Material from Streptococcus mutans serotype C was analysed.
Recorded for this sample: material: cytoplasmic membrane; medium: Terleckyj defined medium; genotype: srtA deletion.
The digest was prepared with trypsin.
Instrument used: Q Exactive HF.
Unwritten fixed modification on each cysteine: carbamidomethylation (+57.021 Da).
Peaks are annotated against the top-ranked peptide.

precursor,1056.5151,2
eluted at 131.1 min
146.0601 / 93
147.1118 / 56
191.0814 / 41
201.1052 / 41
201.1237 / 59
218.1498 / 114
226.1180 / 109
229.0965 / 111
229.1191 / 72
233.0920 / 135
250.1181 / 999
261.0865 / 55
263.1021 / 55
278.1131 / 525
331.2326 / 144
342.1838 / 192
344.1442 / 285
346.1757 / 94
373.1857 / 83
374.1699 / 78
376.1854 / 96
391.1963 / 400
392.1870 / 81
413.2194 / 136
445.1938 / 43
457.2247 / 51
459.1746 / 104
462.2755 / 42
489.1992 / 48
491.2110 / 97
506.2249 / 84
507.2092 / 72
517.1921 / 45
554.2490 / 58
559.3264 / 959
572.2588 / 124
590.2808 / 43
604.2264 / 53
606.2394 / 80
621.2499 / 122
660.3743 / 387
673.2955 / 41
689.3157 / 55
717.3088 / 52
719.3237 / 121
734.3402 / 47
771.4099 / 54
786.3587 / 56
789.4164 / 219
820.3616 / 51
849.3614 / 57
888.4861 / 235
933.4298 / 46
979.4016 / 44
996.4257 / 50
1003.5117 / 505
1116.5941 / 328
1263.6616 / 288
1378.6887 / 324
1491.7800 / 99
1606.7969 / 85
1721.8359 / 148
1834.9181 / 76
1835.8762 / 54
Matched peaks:
mz,ion
147.11,y1
218.15,y2
331.23,y3
462.28,y4
559.33,y5
660.37,y6
789.42,y7
888.49,y8
1003.51,y9
1116.59,y10
1263.66,y11
1378.69,y12
1491.78,y13
1606.80,y14
1721.84,y15
1834.92,y16
278.11,b2
391.20,b3
506.22,b4
621.25,b5
734.34,b6
849.36,b7
996.43,b8
201.12,y2-17
771.41,y7-18
261.09,b2-17
373.19,b3-18
374.17,b3-17
489.20,b4-17
604.23,b5-17
717.31,b6-17
979.40,b8-17
250.12,a2
229.12,internal-LD
263.10,internal-DF
342.18,internal-PML
344.14,internal-LDD
376.19,internal-LDF
413.22,internal-PMLA
445.19,internal-DVET
459.17,internal-DDLD
491.21,internal-DLDF
507.21,internal-YLDD
Candidates:
  NYLDDLDFIDVETPMLAK - firm
Mods: none | Elemental formula: C95H146N20O32S | Monoisotopic mass: 2111.0133 Da | Share of listed intensity explained: 84% | Bond coverage: 16 of 17 | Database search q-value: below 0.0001 | Protein: Aspartate--tRNA ligase 2 (aspS2, Q8DRV9) | Residues: 153-170 | Observed mass: 2111.016 Da